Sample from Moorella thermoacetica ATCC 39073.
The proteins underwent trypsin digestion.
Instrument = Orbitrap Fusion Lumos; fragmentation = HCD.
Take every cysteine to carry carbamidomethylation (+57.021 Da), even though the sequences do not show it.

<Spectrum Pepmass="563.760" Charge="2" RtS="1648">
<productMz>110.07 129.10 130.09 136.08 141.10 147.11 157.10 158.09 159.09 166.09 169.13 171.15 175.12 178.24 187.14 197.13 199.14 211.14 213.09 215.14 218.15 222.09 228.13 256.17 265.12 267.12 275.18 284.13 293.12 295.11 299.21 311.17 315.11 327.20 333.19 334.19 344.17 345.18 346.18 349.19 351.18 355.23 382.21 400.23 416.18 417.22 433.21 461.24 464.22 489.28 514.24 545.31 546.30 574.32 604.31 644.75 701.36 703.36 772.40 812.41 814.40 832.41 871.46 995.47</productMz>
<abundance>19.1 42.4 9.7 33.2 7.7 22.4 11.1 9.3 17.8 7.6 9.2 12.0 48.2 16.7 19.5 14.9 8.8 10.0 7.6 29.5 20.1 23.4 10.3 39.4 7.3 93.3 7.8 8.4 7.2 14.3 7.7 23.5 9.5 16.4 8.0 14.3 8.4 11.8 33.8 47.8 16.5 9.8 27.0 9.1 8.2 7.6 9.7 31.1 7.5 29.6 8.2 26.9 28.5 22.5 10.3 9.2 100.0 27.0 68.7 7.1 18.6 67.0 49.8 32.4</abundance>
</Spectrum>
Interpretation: MYEEIGQEK (99%)
Modifications: none
Theoretical neutral mass: 1125.5012 Da
Backbone bonds with an ion: 6 of 8
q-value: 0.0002
Protein match: Xylulose kinase (xylB, Q2RGW8)
Location: 112-120
Termini: one end was not made by the enzyme
Residues whose order the peaks leave open: G6-E8
Peak identities: 267.12: a(2)+, 832.41: y(7)+, 129.10: y(1)-H2O+, 136.08: Y immonium, 995.47: y(8)+, 461.24: y(4)+, 703.36: y(6)+, 574.32: y(5)+, 147.11: y(1)+, 814.40: y(7)-H2O+, 295.11: b(2)+, 130.09: y(1)-NH3+